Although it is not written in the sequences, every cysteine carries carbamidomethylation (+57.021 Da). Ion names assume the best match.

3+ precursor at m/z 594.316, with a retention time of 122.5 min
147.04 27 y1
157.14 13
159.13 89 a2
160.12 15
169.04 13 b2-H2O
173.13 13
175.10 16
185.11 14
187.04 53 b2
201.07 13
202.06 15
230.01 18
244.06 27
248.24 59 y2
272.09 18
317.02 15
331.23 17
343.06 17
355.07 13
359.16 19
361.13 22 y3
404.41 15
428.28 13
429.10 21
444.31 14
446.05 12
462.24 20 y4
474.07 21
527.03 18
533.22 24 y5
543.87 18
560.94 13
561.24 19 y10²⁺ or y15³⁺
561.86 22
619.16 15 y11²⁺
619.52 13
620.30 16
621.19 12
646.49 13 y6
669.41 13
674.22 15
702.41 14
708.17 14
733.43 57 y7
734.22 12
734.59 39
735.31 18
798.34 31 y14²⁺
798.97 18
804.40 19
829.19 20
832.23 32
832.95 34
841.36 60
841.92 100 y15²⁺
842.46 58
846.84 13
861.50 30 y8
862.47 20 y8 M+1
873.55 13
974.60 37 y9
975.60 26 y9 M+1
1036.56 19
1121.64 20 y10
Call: VSDNEDFLKSLATLTK (0.99)
Modifications: none; Molecular formula: C78H129N19O28; Matched intensity: 44%; Bonds covered: 13 of 15; Source protein: Protein-arginine deiminase type-4 (Padi4, Q9Z183); Protein's organism: Mus musculus; Neutral mass: 1779.926 Da; Stretches of unproven order: D3-E5

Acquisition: Species: Mus musculus. The digestion used trypsin. Fragment tolerance: 0.5 m/z.